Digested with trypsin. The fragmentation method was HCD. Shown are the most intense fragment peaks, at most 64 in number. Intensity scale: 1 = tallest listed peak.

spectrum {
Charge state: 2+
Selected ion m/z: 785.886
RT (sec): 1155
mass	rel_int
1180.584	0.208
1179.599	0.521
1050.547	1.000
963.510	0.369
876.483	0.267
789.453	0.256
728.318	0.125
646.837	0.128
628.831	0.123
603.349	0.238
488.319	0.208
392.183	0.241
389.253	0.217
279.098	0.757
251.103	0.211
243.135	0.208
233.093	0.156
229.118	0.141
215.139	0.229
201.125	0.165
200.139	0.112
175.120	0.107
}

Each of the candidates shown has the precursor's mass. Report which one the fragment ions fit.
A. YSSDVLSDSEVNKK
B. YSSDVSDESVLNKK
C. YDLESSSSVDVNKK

(C)

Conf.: 0.99
Fragment matches:
m/z 201.125: DL-CO internal
m/z 215.139: LE-CO internal
m/z 229.118: DL internal
m/z 243.135: LE internal
m/z 251.103: a2
m/z 279.098: b2
m/z 389.253: y3
m/z 392.183: b3
m/z 488.319: y4
m/z 603.349: y5
m/z 646.837: y12++
m/z 789.453: y7
m/z 876.483: y8
m/z 963.510: y9
m/z 1050.547: y10
m/z 1179.599: y11